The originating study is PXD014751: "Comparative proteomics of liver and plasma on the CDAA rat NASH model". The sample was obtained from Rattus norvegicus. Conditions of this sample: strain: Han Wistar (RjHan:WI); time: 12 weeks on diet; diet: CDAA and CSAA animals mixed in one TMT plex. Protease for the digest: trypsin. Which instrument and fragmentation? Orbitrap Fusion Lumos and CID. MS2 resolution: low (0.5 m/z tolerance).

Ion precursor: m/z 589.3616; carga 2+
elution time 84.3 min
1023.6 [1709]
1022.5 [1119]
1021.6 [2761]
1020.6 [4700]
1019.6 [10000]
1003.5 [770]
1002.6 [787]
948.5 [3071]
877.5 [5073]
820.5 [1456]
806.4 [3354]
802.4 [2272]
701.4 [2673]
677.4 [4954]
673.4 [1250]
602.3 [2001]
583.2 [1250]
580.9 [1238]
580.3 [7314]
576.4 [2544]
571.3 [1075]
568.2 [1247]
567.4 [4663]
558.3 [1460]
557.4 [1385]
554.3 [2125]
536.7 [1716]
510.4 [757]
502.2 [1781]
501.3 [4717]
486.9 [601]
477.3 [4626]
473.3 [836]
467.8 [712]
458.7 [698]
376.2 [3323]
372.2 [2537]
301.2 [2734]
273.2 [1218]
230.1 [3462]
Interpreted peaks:
a1: 273.2
b1: 301.2
b2: 372.2
y1: 376.2
a3: 473.3
y2: 477.3
b3: 501.3
b3 isotope: 502.2
y3-H2O: 558.3
y3: 576.4
prec-H2O^2+: 580.3
b4: 602.3
a5: 673.4
y4: 677.4
b5: 701.4
b6: 802.4
y5: 806.4
y6: 877.5
First choice: [+229.1629]-AAETVTK[+229.1629]
Certainty: 0.99
Close rivals: none in contention
Elemental formula: C46[13C]8H94N10[15N]2O16
Calculated monoisotopic mass: 1176.7120 Da
Backbone bonds with an ion: 6 of 6
Source protein: 10 kDa heat shock protein, mitochondrial (Hspe1, P26772)
Position in protein: 22-28
Species: Rattus norvegicus
Cleavage: one end was not made by the enzyme